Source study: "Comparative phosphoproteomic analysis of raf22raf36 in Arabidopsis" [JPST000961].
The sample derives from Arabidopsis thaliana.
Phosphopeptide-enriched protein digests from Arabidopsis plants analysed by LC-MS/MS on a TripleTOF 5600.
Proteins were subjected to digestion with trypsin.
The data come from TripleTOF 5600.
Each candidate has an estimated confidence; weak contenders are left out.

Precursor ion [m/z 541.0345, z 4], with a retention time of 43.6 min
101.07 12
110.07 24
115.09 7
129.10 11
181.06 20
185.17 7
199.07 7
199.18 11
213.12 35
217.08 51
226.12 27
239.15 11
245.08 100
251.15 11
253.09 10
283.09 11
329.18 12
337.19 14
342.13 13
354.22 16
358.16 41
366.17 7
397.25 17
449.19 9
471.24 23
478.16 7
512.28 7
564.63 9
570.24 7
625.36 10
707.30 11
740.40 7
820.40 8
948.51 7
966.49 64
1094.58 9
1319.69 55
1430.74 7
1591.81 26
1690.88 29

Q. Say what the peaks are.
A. 101.07 is immonium Q, 110.07 is immonium H, 129.10 is y1-H2O, 217.08 is a2, 226.12 is int QP, 245.08 is b2, 342.13 is int PED, 358.16 is b3, 366.17 is int IDH, 397.25 is y3, 471.24 is b4, 512.28 is y4, 625.36 is y5, 707.30 is int PEDIDH, 740.40 is y6, 966.49 is y8, 1094.58 is y9, 1319.69 is y11, 1430.74 is y12-NH3, 1591.81 is y14, 1690.88 is y15

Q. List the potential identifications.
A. DELIVGSQPQKPEDIDHLK
Confidence: 99%
Next best: none in contention

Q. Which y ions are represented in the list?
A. y3, y4, y5, y6, y8, y9, y11, y14 and y15.

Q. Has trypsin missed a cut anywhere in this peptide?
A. No site was missed.

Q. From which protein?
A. Phosphoglucan phosphatase LSF2, chloroplastic (LSF2, Q9SRK5), residues 98 to 116; number of other genes with the same peptide: 2.